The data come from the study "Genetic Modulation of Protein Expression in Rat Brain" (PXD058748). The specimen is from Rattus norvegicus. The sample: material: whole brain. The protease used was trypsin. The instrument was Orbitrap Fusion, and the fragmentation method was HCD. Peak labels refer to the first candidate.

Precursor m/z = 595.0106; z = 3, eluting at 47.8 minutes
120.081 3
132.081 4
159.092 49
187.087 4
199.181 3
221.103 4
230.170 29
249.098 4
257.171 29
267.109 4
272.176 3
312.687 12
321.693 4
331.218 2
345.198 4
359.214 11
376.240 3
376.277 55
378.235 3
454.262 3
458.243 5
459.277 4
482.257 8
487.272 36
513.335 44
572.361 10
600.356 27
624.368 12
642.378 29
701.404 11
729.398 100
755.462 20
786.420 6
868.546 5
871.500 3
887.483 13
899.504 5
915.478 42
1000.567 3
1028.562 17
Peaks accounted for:
m/z 376.277: y1 +K[TMT6plex]
m/z 513.335: y2 +H
m/z 257.171: y2 2+
m/z 642.378: y3 +E
m/z 321.693: y3 2+
m/z 755.462: y4 +I
m/z 378.235: y4 2+
m/z 868.546: y5 +L
m/z 359.214: b1 +[TMT6plex]-E
m/z 487.272: b2 +Q
m/z 600.356: b3 +I
m/z 729.398: b4 +E
m/z 915.478: b5 +W
m/z 1028.562: b6 +L
m/z 624.368: y3-H2O
m/z 312.687: y3-H2O 2+
m/z 331.218: a1
m/z 459.277: a2
m/z 572.361: a3
m/z 701.404: a4
m/z 887.483: a5
m/z 1000.567: a6
m/z 249.098: internal-EH-H2O
m/z 267.109: internal-EH
m/z 159.092: Imm-W
m/z 230.170: cleaved tag
Potential peptides:
1) [TMT6plex]-EQIEWLIEHK[TMT6plex] 99%
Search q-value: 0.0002 | From protein: Cullin-5 (Cul5, Q9JJ31) | Species: Rattus norvegicus | Observed mass: 1782.010 Da | Residues the ladder does not order: none